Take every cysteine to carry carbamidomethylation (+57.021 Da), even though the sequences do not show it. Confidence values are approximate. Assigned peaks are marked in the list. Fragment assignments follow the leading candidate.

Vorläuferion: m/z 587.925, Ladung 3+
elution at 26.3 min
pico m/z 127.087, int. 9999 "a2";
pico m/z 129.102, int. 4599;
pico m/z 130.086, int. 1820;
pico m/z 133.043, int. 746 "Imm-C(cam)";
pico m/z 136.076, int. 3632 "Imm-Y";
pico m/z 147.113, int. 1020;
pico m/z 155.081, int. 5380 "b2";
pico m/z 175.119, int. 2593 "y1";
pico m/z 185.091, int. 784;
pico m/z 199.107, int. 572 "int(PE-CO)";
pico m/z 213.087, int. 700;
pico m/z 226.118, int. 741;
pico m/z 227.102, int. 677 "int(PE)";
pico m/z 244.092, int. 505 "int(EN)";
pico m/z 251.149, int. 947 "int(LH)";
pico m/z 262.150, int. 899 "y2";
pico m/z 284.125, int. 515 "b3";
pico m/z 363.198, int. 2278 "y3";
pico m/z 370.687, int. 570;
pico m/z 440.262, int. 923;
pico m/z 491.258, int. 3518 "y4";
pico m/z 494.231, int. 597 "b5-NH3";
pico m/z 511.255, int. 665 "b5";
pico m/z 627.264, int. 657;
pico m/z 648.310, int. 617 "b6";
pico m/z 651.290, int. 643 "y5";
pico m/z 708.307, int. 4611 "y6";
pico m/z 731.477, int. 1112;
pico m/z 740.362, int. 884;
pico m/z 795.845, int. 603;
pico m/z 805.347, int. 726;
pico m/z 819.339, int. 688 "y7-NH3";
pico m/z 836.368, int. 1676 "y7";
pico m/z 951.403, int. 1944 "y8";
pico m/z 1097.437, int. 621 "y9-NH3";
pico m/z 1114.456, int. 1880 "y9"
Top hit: GPENLHYDQGCQTSR
Estimated confidence: confident
Runners-up: none found
Molecular formula: C71H108N24O27S
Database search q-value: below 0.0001
From protein: Zinc finger MYM-type protein 2 (ZMYM2, Q9UBW7)
Position in protein: 813-827
Taxon: Homo sapiens
Order not shown by the fragments: G1-P2, N4-L5

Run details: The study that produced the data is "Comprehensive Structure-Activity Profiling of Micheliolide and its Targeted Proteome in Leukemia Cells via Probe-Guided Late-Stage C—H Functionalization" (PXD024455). Species sampled: Homo sapiens. Conditions of this sample: strain: M9-ENL1; material: cell lysate; extract: neutravidin pull-down with biotinylated micheliolide probe. The protease here was trypsin. The measurements used Q Exactive Plus as the mass spectrometer and HCD for fragmentation.